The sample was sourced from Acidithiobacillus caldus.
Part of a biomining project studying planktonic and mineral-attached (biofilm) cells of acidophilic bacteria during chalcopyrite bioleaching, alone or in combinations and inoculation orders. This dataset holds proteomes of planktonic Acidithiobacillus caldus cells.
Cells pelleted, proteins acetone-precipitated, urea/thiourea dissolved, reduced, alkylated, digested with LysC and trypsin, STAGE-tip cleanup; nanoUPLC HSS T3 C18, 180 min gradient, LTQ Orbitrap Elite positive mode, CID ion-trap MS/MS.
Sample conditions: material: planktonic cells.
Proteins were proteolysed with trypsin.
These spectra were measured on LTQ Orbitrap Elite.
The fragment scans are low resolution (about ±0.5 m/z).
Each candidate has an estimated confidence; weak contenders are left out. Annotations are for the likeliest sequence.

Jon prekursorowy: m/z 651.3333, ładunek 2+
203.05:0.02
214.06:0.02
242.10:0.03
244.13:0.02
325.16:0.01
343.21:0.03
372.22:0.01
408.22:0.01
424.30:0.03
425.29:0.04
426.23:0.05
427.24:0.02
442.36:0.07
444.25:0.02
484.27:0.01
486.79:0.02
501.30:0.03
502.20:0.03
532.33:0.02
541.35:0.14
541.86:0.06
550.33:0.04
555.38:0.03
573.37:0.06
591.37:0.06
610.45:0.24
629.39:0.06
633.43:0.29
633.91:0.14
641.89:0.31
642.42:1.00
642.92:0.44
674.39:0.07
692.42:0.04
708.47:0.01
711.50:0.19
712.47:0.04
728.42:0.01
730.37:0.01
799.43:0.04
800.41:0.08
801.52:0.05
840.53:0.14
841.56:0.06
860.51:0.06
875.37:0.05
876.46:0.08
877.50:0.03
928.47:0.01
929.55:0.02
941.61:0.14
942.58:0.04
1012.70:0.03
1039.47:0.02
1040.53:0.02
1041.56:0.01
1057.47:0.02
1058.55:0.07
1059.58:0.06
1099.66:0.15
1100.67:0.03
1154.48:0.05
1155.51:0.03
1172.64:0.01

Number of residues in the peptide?
Residues: 13.

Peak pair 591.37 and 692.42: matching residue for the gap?
For a gap of 101.05, the match is threonine (T), with residue mass 101.05.

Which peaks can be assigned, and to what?
442.36 y4
610.45 y6
711.50 y7
840.53 y8
941.61 y9
1012.70 y10
1099.66 y11
550.33 y11^2
591.37 b6
692.42 b7
860.51 b9
1058.55 b11
424.30 y4-18
425.29 y4-17
541.35 y11-18^2
343.21 b4-18
444.25 b5-18
573.37 b6-18
674.39 b7-18
1040.53 b11-18
642.42 prec-18^2
712.47 y7 13C
841.56 y8 13C
942.58 y9 13C
1100.67 y11 13C

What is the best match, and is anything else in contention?
TTSATETPAPTPK
Assignment confidence: secure

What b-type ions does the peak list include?
b6, b7, b9 and b11.

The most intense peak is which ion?
That's prec-18^2 at m/z 642.42, in other words the whole peptide after loss of water.

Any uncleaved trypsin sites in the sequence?
There are none.

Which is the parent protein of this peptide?
Dihydrolipoamide acetyltransferase component of pyruvate dehydrogenase complex (BAE27_02755, A0A1E7YQM2), residues 92 to 104.